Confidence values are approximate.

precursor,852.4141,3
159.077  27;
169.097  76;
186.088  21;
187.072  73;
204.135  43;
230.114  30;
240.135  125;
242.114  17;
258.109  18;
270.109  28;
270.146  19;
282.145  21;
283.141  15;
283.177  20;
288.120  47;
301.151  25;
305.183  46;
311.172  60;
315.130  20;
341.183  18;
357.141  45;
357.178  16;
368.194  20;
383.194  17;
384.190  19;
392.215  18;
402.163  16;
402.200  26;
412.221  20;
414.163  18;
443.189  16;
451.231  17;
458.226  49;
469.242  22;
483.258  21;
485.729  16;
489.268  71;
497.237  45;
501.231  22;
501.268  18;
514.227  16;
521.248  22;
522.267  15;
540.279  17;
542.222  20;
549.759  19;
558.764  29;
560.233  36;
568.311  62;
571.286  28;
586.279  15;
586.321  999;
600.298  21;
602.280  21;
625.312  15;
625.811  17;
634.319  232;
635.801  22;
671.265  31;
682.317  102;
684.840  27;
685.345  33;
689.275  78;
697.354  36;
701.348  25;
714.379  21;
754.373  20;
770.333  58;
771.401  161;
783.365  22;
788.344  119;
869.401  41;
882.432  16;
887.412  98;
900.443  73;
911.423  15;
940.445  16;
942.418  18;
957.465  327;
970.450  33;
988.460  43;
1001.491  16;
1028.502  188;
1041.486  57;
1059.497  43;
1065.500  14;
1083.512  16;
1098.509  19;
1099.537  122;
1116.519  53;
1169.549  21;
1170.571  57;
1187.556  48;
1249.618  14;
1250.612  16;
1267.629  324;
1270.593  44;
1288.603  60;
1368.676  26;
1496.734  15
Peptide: DATSGQEVVTAGATPAAAGEGQPPSTGK (prob. 99%)
Monoisotopic mass: 2554.2147 Da; Explained intensity: 86%; Cleavages seen: 23 of 27; Precursor neutral mass: 2554.220 Da
Annotation: 586.321 = y6; 957.465 = y10; 1267.629 = y14; 634.319 = y14 2+; 1028.502 = y11; 771.401 = y8; 240.135 = PAA internal; 1099.537 = y12; 788.344 = b8; 887.412 = b9; 689.275 = b7; 169.097 = PA internal; 900.443 = y9; 187.072 = b2; 489.268 = y5; 568.311 = y6-H2O; 311.172 = PAAA internal; 1288.603 = b14; 770.333 = b8-H2O; 1041.486 = b11-H2O; 1170.571 = y13; 1116.519 = b12; 1187.556 = b13; 288.120 = b3; 305.183 = y3; 357.141 = b4-H2O; 497.237 = PAAAGE internal; 1270.593 = b14-H2O; 988.460 = b10; 204.135 = y2; 1059.497 = b11; 869.401 = b9-H2O; 560.233 = b6; 697.354 = y7-NH3; 970.450 = b10-H2O; 685.345 = y15 2+ isotope; 671.265 = b7-H2O; 230.114 = TAG internal; 270.109 = b3-H2O; 159.077 = a2; 684.840 = y15 2+; 1368.676 = y15; 301.151 = TAGA internal; 714.379 = y7; 282.145 = PPS internal; 186.088 = GQ internal; 1169.549 = b13-H2O; 315.130 = GQE internal; 542.222 = b6-H2O; 368.194 = PAAAG internal; 754.373 = y8-NH3; 270.146 = ATP internal; 1098.509 = b12-H2O; 258.109 = QE internal; 341.183 = ATPA internal; 392.215 = y4; 414.163 = b5-H2O; 383.194 = PPST internal; 625.811 = y14-NH3 2+; 357.178 = QEV internal; 402.163 = SGQE internal; 940.445 = y10-NH3; 1250.612 = y14-NH3; 882.432 = y9-H2O; 1496.734 = y17; 625.312 = y14-H2O 2+; 283.141 = GQP internal; 1249.618 = y14-H2O

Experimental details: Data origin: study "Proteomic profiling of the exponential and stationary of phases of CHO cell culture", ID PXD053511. Source species: Cricetulus griseus. Conditions of this sample: strain: CHO-K1GS (non-antibody producing); material: cell pellet; medium: CD FortiCHO with 4 mM L-glutamine; treatment: cycloheximide before harvest; dose: 100 µg/ml for 5 min; time: 96 h (exponential phase). Proteins were digested with trypsin. Setup: Orbitrap Eclipse, HCD.